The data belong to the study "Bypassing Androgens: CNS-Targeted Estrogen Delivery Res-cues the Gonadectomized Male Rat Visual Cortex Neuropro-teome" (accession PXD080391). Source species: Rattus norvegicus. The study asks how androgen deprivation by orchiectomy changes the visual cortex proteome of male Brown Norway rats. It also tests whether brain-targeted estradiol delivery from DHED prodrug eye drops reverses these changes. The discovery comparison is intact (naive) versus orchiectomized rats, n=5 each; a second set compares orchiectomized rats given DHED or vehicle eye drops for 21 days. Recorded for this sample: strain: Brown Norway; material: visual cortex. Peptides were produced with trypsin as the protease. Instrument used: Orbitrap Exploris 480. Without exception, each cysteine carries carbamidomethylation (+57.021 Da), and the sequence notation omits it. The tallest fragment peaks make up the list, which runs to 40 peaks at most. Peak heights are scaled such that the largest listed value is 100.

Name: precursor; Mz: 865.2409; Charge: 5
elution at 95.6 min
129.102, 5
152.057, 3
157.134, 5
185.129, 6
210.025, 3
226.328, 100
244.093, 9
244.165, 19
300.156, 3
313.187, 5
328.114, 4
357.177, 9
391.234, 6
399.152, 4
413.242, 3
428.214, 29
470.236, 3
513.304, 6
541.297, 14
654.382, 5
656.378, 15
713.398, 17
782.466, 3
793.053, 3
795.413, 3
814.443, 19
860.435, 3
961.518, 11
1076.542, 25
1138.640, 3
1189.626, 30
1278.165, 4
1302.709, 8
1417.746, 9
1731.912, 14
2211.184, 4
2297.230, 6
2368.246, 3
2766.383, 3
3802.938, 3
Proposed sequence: AMAALTDHPYASLTLPDDAASDCLFLRPGLPGTTPFLLHR [60%] or anything else [40%]
Precursor neutral mass: 4321.168 Da
Fragment assignments:
y6	782.466
y10	1138.640
y20	2297.230
y21	2368.246
y25	2766.383
Looks chimeric with: ALQDILDFTGPPAFPK, 2+, precursor 865.46. Ions: b2 185.129, y2 244.165, b3 313.187, y3 391.234, b4 428.214, b5 541.297, b6 654.382, y6 656.378, y7 713.398, y8 814.443, y9 961.518, y10 1076.542, y11 1189.626, y12 1302.709